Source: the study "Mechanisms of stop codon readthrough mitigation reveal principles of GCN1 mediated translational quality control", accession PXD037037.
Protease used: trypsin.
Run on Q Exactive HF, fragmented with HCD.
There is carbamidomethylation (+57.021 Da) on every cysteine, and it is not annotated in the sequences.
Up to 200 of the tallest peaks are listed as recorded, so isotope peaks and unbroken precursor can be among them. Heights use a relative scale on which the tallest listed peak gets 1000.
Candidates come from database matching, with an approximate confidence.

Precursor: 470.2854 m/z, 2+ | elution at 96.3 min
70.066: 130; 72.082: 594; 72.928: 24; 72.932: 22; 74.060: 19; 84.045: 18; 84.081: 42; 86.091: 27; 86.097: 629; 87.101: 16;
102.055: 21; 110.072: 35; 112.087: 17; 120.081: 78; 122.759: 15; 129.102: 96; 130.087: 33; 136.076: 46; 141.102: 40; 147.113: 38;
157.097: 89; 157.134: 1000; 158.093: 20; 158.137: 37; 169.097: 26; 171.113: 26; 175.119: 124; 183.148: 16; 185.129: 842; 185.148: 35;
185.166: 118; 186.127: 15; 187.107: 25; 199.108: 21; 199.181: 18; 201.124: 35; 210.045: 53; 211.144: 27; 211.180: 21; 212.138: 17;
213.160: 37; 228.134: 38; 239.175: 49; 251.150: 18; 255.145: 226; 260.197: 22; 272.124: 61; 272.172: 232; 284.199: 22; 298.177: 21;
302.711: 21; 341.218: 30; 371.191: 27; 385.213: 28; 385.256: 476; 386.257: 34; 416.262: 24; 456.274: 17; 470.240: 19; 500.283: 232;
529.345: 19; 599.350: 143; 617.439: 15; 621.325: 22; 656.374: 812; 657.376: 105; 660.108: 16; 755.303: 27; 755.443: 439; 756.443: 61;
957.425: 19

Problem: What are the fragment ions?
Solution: 175.12 = y1, 272.17 = y2, 385.26 = y3, 500.28 = y4, 599.35 = y5, 656.37 = y6, 755.44 = y7, 185.13 = b2, 284.20 = b3, 341.22 = b4, 158.09 = y1-NH3, 255.15 = y2-NH3, 157.13 = a2, 129.10 = internal VG-CO, 157.10 = internal VG, 183.15 = internal IP-CO, 185.17 = internal LV-CO, 211.14 = internal IP, 213.16 = internal LV, 272.12 = internal GVD, 371.19 = internal VGVD, 70.07 = immonium P, 72.08 = immonium V, 86.10 = immonium L/I, 112.09 = immonium R-NH3, 87.10 = immonium L/I iso1, 158.14 = a2 iso1, 386.26 = y3 iso1, 657.38 = y6 iso1, 756.44 = y7 iso1

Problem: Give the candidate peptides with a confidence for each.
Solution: ALVGVDIPR
Confidence in the match: 0.99
Other contenders: none in contention

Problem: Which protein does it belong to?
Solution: NADH-ubiquinone oxidoreductase 75 kDa subunit, mitochondrial (nuo-5, Q9N4Y8, Caenorhabditis elegans), residues 54 to 62.

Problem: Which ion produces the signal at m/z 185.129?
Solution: m/z 185.129: b2, the first 2 residues (AL), charge 1+.